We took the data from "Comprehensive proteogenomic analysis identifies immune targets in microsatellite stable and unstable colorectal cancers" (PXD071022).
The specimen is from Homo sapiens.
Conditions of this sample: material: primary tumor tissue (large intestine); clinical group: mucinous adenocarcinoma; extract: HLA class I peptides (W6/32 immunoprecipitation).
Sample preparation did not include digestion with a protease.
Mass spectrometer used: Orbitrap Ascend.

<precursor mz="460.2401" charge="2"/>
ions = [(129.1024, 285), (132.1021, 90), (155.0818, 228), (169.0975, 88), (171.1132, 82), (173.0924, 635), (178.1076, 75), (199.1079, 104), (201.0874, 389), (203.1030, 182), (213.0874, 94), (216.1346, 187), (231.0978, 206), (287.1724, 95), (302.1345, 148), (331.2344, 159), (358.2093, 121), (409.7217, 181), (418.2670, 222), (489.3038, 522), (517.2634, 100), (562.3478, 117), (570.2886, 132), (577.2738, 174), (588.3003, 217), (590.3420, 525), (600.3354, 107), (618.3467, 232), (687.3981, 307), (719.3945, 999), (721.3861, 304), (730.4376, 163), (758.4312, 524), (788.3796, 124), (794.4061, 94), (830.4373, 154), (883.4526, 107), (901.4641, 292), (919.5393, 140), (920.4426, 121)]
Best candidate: AETEASKAI, 99%
Modified residues: none
Intensity explained: 50%
Protein match: Protein unc-45 homolog A (UNC45A, Q9H3U1)
Position in protein: 77-85
Observed mass: 918.466 Da
Annotated peaks: 132.1021 -> y1 | 173.0924 -> a2 | 201.0874 -> b2 | 203.1030 -> int(ET-CO) | 213.0874 -> int(ET-H2O) | 216.1346 -> int(SK) | 231.0978 -> int(ET) | 287.1724 -> int(ASK) | 302.1345 -> b3 | 331.2344 -> y3 | 358.2093 -> int(ASKA) | 418.2670 -> y4 | 489.3038 -> y5 | 600.3354 -> y6-H2O | 618.3467 -> y6 | 719.3945 -> y7 | 788.3796 -> b8